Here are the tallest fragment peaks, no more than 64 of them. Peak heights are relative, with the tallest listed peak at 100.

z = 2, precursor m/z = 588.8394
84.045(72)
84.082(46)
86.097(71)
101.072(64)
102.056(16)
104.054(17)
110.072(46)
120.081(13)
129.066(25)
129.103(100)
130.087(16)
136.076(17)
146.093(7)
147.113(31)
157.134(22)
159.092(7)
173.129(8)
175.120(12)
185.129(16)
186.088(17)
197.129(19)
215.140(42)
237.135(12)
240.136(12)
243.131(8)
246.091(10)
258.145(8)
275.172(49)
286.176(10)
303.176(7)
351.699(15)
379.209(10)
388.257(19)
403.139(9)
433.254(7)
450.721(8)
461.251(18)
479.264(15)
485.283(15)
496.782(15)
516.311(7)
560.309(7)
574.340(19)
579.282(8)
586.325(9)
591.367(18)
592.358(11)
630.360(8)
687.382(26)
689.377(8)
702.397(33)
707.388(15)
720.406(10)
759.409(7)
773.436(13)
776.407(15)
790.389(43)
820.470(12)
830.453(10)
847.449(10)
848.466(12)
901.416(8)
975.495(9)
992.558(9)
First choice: ALTALFKEQR
Confidence: 0.99
Alternative assignments: n/a
Mods: none
Molecular formula: C53H89N15O15
Calculated monoisotopic mass: 1175.6663 Da
Mass error: -1.7 ppm
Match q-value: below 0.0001
Species: Homo sapiens
Neutral mass: 1175.664 Da
Labelled peaks:
84.045(72) Imm-E-H2O
84.082(46) Imm-K-NH3
86.097(71) Imm-L/I
101.072(64) Imm-Q
102.056(16) Imm-E
104.054(17) n/a
110.072(46) n/a
120.081(13) Imm-F
129.066(25) n/a
129.103(100) n/a
130.087(16) n/a
136.076(17) n/a
146.093(7) n/a
147.113(31) n/a
157.134(22) a2
159.092(7) n/a
173.129(8) n/a
175.120(12) y1
185.129(16) b2
186.088(17) n/a
197.129(19) n/a
215.140(42) n/a
237.135(12) n/a
240.136(12) n/a
243.131(8) n/a
246.091(10) n/a
258.145(8) n/a
275.172(49) n/a
286.176(10) b3
303.176(7) y2
351.699(15) n/a
379.209(10) n/a
388.257(19) n/a
403.139(9) n/a
433.254(7) n/a
450.721(8) n/a
461.251(18) n/a
479.264(15) n/a
485.283(15) n/a
496.782(15) y8++
516.311(7) n/a
560.309(7) n/a
574.340(19) n/a
579.282(8) n/a
586.325(9) n/a
591.367(18) n/a
592.358(11) n/a
630.360(8) n/a
687.382(26) n/a
689.377(8) y5-H2O
702.397(33) n/a
707.388(15) y5
720.406(10) n/a
759.409(7) n/a
773.436(13) n/a
776.407(15) n/a
790.389(43) n/a
820.470(12) y6
830.453(10) n/a
847.449(10) n/a
848.466(12) n/a
901.416(8) n/a
975.495(9) n/a
992.558(9) y8
Probably mixed in: EIVHIQAGQCGNQIGAK/3 at m/z 589.31, with 147.113 y1, 275.172 y3, 388.257 y4, 479.264 b4, 630.360 y6, 687.382 y7, 720.406 b6, 790.389 y8, 848.466 b8

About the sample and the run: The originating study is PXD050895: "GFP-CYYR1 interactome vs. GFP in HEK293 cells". The sample originates from Homo sapiens. Experimental condition: strain: HEK293; material: cell lysate; extract: GFP-Trap affinity pull-down. Cleaved with trypsin. The spectra come from Q Exactive HF-X, and fragmentation was by HCD.